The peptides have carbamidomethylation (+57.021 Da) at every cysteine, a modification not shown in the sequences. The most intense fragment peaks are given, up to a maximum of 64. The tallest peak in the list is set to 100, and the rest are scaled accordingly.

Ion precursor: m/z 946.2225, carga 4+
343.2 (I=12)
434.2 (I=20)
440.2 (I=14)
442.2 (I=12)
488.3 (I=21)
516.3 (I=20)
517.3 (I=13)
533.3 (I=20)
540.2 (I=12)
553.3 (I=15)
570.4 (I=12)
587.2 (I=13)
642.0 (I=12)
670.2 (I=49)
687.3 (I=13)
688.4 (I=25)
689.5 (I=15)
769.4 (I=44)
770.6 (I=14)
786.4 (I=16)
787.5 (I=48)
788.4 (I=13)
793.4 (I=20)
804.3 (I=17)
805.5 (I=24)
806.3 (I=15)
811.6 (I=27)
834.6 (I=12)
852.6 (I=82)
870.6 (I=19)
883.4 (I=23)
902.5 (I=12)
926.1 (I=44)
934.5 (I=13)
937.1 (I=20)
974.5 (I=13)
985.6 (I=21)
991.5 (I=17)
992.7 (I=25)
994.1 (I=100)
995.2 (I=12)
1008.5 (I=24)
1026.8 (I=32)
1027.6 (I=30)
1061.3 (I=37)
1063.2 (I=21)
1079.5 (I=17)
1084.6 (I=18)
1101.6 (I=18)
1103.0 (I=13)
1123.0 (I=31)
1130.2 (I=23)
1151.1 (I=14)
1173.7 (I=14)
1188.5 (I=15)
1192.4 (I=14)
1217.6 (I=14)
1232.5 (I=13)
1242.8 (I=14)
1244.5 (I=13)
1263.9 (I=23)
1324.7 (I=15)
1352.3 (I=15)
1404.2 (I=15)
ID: VFGNDATVGFAGSQGNFQLNVFKPVMAHACLESIR, probability 0.90
Mods: only the fixed ones
Share of listed intensity explained: 22%
Source protein: Fumarate hydratase class II (fumC, U1FE75)
Residues: 342-376
Taxon: Cutibacterium granulosum
Neutral mass: 3780.861 Da
Order not fixed by the main ion series: V1-D5, A6-T7, G9-F10, G12-A27, H28-R35
Peak labels:
516.3: b5-17
533.3: b5
587.2: b6-17
687.3: b7-18
688.4: b7-17
786.4: b8-18 or y20-18^3
787.5: b8-17
788.4: b8-17+i
804.3: b8
985.6: y8
991.5: b10-17
1008.5: b10
1026.8: y28^3
1079.5: b11
1352.3: y24^2

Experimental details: The sample was sourced from Cutibacterium granulosum DSM 20700. Digestion: trypsin. Data were collected with CID fragmentation on Orbitrap Fusion Lumos. The fragment scans are low resolution (about ±0.5 m/z).